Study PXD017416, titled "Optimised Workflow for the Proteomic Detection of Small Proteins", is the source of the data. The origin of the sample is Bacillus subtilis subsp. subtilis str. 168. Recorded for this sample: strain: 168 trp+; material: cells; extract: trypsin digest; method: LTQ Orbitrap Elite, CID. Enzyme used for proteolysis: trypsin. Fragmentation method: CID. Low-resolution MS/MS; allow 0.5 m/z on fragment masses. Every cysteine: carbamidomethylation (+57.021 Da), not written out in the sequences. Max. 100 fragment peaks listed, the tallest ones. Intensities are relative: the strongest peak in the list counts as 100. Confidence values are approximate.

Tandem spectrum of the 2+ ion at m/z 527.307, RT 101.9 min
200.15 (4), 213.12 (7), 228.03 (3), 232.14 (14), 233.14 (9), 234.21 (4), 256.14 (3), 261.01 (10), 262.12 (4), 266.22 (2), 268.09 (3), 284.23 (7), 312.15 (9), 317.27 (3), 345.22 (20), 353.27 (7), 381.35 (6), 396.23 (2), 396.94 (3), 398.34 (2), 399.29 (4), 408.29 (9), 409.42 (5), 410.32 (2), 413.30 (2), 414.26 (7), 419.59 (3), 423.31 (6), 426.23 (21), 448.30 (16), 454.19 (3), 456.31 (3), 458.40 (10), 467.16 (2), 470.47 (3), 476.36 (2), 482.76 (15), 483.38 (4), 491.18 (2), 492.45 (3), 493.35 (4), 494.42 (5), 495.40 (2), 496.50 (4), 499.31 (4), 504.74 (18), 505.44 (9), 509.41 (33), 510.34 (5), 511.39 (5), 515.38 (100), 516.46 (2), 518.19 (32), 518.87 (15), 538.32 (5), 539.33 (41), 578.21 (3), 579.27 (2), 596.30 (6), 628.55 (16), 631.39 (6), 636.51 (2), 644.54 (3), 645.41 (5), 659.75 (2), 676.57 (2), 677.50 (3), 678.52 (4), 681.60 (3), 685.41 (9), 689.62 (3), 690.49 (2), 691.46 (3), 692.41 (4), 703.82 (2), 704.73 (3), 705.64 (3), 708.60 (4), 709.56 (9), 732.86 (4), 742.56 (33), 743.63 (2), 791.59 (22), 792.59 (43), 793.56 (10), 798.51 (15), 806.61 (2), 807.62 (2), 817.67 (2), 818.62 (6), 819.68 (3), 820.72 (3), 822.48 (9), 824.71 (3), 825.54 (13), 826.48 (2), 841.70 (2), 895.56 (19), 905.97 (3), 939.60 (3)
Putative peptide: [Delta:H(2)C(2)]-EGVNIGLIGR
Reliability: very likely, 85%
PTMs: an acetaldehyde adduct on the N-terminus
Theoretical neutral mass: 1052.5978 Da
Intensity explained: 43%
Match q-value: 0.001
Species: Bacillus subtilis
Precursor neutral mass: 1052.599 Da
Stretches of unproven order: E1-G2, G9-R10
Peak assignments: {"213.12": "b2", "232.14": "y2", "284.23": "a3", "312.15": "b3", "345.22": "y3", "408.29": "b4-H2O", "426.23": "b4", "458.40": "y4", "515.38": "y5", "516.46": "y5 M+1", "518.19": "parent-H2O++", "539.33": "b5", "596.30": "b6", "628.55": "y6", "691.46": "b7-H2O", "692.41": "b7-NH3", "709.56": "b7", "742.56": "y7", "743.63": "y7 M+1", "822.48": "b8"}